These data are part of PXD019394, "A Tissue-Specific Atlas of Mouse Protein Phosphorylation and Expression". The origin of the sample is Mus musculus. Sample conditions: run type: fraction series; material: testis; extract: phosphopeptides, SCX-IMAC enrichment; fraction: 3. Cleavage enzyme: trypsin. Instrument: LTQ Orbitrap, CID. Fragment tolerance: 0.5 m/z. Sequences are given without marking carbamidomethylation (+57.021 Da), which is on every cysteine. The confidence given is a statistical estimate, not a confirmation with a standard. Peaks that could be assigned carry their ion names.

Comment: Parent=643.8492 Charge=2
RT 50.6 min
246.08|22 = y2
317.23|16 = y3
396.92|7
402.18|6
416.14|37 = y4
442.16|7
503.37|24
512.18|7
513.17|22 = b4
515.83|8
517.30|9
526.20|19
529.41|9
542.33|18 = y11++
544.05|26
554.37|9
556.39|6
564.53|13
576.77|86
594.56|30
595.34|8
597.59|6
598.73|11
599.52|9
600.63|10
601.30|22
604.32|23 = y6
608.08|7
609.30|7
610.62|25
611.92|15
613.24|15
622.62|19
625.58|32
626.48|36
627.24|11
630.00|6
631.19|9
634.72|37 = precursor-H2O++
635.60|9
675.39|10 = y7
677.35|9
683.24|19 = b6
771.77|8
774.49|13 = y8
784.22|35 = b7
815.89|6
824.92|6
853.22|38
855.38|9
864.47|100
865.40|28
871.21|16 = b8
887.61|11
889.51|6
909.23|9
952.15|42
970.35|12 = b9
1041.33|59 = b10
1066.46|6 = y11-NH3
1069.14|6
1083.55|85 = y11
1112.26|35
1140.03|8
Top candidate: [Carbamyl]-CPVLVATSVAAR, probable
Molecular formula: C54H95N17O17S | Monoisotopic mass: 1285.6813 Da | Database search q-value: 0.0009 | Source protein: ATP-dependent RNA helicase DDX4 (Ddx4, Q61496) | Organism: Mus musculus | Observed mass: 1285.684 Da | Order taken from the database: P2-L4, A11-R12